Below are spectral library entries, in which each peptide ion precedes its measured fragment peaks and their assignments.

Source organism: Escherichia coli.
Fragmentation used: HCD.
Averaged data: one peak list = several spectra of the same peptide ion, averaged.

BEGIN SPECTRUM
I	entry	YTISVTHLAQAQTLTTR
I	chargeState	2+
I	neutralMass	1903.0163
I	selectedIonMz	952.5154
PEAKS
101.0708, 71 Q immonium | 110.0714, 478 H immonium | 120.0811, 100 |
129.1024, 103 | 130.0867, 51 | 136.0760, 372 Y immonium |
147.1131, 97 | 158.0929, 59 y1-NH3 | 159.1131, 55 int(SV-CO) |
173.1288, 57 | 175.1193, 356 y1 | 187.1082, 60 int(SV) |
187.1445, 121 | 192.1026, 134 | 197.1292, 61 |
211.1199, 70 int(TH-CO) | 223.1559, 173 int(HL-CO) | 237.1231, 347 a2 |
239.1142, 261 int(TH) | 247.1082, 283 b2-H2O | 251.1505, 173 int(HL) |
265.1185, 542 b2 | 270.1452, 51 int(SVT-H2O) | 276.1674, 71 y2 |
282.1823, 69 | 284.1614, 133 int(TIS-H2O) | 288.1562, 65 int(SVT) |
302.1719, 92 int(TIS) | 352.1984, 135 int(THL) | 360.1918, 279 b3-H2O |
377.2150, 80 y3 | 383.2306, 74 | 407.2042, 52 |
423.2363, 54 int(THLA) | 425.2151, 90 int(SVTH) | 429.2129, 58 int(QAQT) |
433.2093, 56 | 447.2251, 280 b4-H2O | 465.2352, 125 b4 |
490.2992, 74 y4 | 516.2443, 49 | 528.2836, 53 |
546.2943, 58 b5-H2O | 551.2934, 65 | 591.3467, 108 y5 |
620.3446, 116 y11^2 | 719.3990, 134 y6 | 774.4173, 82 a7 |
784.4038, 82 b7-H2O | 790.4428, 213 y7 | 802.4146, 65 b7 |
901.4815, 68 y8-NH3 | 915.4959, 51 b8 | 918.5023, 318 y8 |
945.5192, 69 | 972.5158, 62 y9-NH3 | 989.5384, 1000 y9 |
1102.6226, 685 y10 | 1222.6667, 68 y11-NH3 | 1239.6829, 505 y11 |
1296.7123, 96 | 1340.7295, 567 y12 | 1439.7966, 108 y13 |
1526.8280, 235 y14
END SPECTRUM
Assignment confidence: 0.99

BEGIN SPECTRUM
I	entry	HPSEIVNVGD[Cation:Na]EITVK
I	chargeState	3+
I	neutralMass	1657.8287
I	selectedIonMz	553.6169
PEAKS
102.0554, 47 E immonium | 110.0712, 1000 H immonium | 120.0810, 110 |
127.0867, 284 | 129.1023, 278 y1-H2O | 130.0863, 325 y1-NH3 |
136.0758, 190 | 147.1130, 443 y1 | 155.0816, 471 |
157.1336, 456 | 173.1285, 56 | 175.1182, 54 |
183.1488, 88 | 185.1285, 310 | 199.1810, 50 |
211.1442, 64 | 217.1341, 50 | 235.1190, 493 b2 |
240.1720, 54 | 245.1290, 55 | 246.1811, 99 y2 |
256.1659, 104 | 262.1401, 51 | 268.1656, 116 |
274.1291, 54 | 296.1246, 58 int(PSE-H2O) | 304.1430, 50 b3-H2O |
314.1343, 91 int(PSE) | 345.6943, 47 | 347.2279, 68 y3 |
381.1756, 98 | 399.1864, 94 | 400.1816, 78 |
402.2361, 63 | 427.2199, 62 int(PSEI) | 430.2300, 178 |
433.1811, 77 b4-H2O | 451.1953, 102 b4 | 467.2110, 84 |
509.2740, 68 | 518.2789, 68 | 526.7382, 48 b10-H2O^2 |
527.2842, 602 | 535.7410, 181 b10^2 | 546.2692, 111 b5-H2O |
564.2786, 136 b5 | 586.2524, 73 | 596.3032, 57 |
600.2639, 72 b11^2 | 629.2809, 59 | 645.3381, 52 b6-H2O |
674.3486, 84 | 703.3201, 50 | 709.3860, 57 |
718.3870, 52 | 721.3331, 53 | 723.3652, 47 |
780.4224, 152 | 794.4034, 100 | 803.4797, 99 |
851.4609, 195 | 922.4966, 469 | 932.5182, 76 |
933.3975, 58
END SPECTRUM
Assignment confidence: 0.99

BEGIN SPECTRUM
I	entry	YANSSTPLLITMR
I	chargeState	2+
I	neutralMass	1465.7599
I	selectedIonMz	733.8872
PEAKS
120.0810, 86 | 129.0663, 44 | 129.1025, 127 |
130.0653, 48 | 130.0862, 44 | 133.0428, 60 |
136.0758, 747 Y immonium | 147.1124, 80 | 158.0925, 64 y1-NH3 |
169.0605, 51 | 171.1129, 52 | 173.1293, 47 |
174.0872, 58 int(NS-CO) | 175.1190, 215 y1 | 179.0486, 314 |
183.1125, 46 | 183.1495, 123 int(PL-CO) | 185.1646, 62 |
186.0877, 157 int(AN) | 200.1390, 43 | 201.1239, 66 |
202.0822, 152 int(NS) | 207.1131, 355 a2 | 209.2242, 43 |
211.1438, 98 int(PL) | 218.1501, 117 | 235.1078, 240 b2 |
242.1498, 69 | 250.0853, 162 | 253.0923, 50 |
284.1237, 48 | 294.1806, 114 int(TPL-H2O) | 306.1595, 487 y2 |
312.1923, 46 int(TPL) | 324.2291, 61 int(PLL) | 333.1755, 67 |
349.1512, 111 b3 | 373.1507, 48 | 384.1949, 44 |
391.1587, 54 | 404.2156, 68 | 407.2079, 201 y3 |
422.2582, 61 y7^2 | 436.1849, 53 b4 | 516.2291, 65 |
520.2933, 128 y4 | 599.3165, 127 | 620.2919, 60 |
633.3753, 104 y5 | 715.3646, 44 | 716.3473, 54 |
718.3474, 58 | 746.4619, 70 y6 | 805.3619, 88 |
843.5128, 1000 y7 | 900.5320, 51 | 938.4889, 56 |
944.5623, 297 y8 | 995.5632, 73 | 1031.5942, 269 y9 |
1099.5223, 57 | 1118.6245, 224 y10 | 1232.6671, 187 y11 |
1303.7031, 48 y12
END SPECTRUM
Assignment confidence: 0.99

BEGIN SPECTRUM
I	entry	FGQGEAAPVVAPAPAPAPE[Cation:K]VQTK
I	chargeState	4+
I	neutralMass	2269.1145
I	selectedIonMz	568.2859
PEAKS
101.0709, 136 Q immonium | 102.0551, 35 E immonium | 110.0714, 56 |
120.0808, 1000 F immonium | 129.0663, 34 | 129.1024, 124 y1-H2O |
130.0864, 73 y1-NH3 | 136.0761, 82 | 141.0663, 34 |
141.1024, 92 | 143.1183, 39 | 147.1130, 125 y1 |
159.0770, 39 int(GE-CO) | 169.0611, 59 int(GE-H2O) | 169.1335, 102 int(PV-CO) |
173.0923, 67 | 175.1192, 69 | 177.1024, 86 a2 |
183.1496, 31 | 187.0716, 82 int(GE) | 197.1285, 89 int(PV) |
199.1083, 34 | 201.1240, 36 | 205.0974, 80 b2 |
222.1244, 36 | 227.1027, 69 | 248.1604, 109 y2 |
258.1086, 95 int(GEA) | 272.1717, 42 | 296.1975, 35 int(PVV) |
298.1033, 50 | 326.1721, 47 | 351.1957, 43 |
358.2097, 38 y3-H2O | 359.1932, 57 y3-NH3 | 369.1413, 36 |
376.2205, 36 y3 | 454.2309, 35 | 475.2868, 49 y4 |
519.7457, 33 | 533.2381, 62 | 537.2802, 45 |
581.7656, 37 | 603.2850, 165 | 604.3247, 39 |
613.7987, 38 y12-NH3^2 | 617.2811, 98 | 622.3061, 65 y12^2 |
657.8236, 48 y13^2 | 665.8103, 43 | 687.3297, 150 |
698.3482, 33 y14-H2O^2 | 701.3954, 100 | 701.8301, 46 |
707.3552, 70 y14^2 | 718.3558, 40 | 732.3520, 48 |
756.8926, 35 y15^2 | 757.3950, 36 y15^2 M+1 | 805.4148, 99 y16^2 |
805.9188, 106 y16^2 M+1 | 824.8886, 39 | 825.3895, 44 |
869.4746, 36
END SPECTRUM
Assignment confidence: 0.99

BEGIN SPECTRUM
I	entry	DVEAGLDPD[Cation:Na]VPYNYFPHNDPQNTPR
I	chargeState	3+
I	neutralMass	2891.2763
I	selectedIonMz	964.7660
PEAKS
101.0707, 43 Q immonium | 102.0547, 62 E immonium | 110.0711, 116 H immonium |
120.0809, 200 F immonium | 129.1023, 80 | 130.0862, 53 |
136.0758, 300 Y immonium | 143.1176, 47 int(GL-CO) | 147.1127, 70 |
166.0611, 53 | 171.1129, 45 int(GL) | 173.0923, 47 int(EA-CO) |
173.1283, 61 | 175.1186, 160 y1 | 180.1017, 111 |
187.1077, 422 y3^2 | 197.1283, 40 int(VP) | 201.0874, 44 int(EA) |
201.1226, 75 | 207.1239, 46 int(PH-CO) | 213.0871, 88 int(DP) |
213.1599, 39 | 215.1025, 289 b2 | 233.1306, 44 int(PY-CO) |
235.1192, 142 int(PH) | 255.1453, 39 y2-NH3 | 258.1081, 46 int(EAG) |
261.1255, 105 int(PY) | 272.1709, 103 y2 | 286.1395, 58 int(GLD) |
312.1564, 45 | 344.1446, 138 b3 | 367.1363, 44 int(HND) |
375.1663, 95 int(PYN) | 538.2345, 41 int(PYNY) | 539.7542, 92 y9^2 |
588.2828, 62 y10^2 | 668.3500, 94 | 695.3506, 53 y6-NH3 |
712.3724, 1000 y6 | 722.2932, 130 | 809.4113, 39 |
827.4060, 73 y7 | 843.3707, 56 | 934.3749, 148 b9 |
941.4384, 187 y8 | 967.4542, 39 | 990.4378, 55 |
991.4402, 98 | 1019.4593, 42 | 1033.4319, 84 b10 |
1064.4644, 39 | 1078.4923, 79 y9 | 1096.9810, 86 y18^2 |
1158.5415, 43 y10-NH3 | 1175.5499, 248 y10 | 1255.6221, 76 |
1269.5480, 40 | 1322.6156, 40 y11 | 1407.6099, 90 b13 |
1482.6263, 62 | 1542.6993, 52 | 1689.7474, 66 |
1690.7733, 41
END SPECTRUM
Assignment confidence: 0.99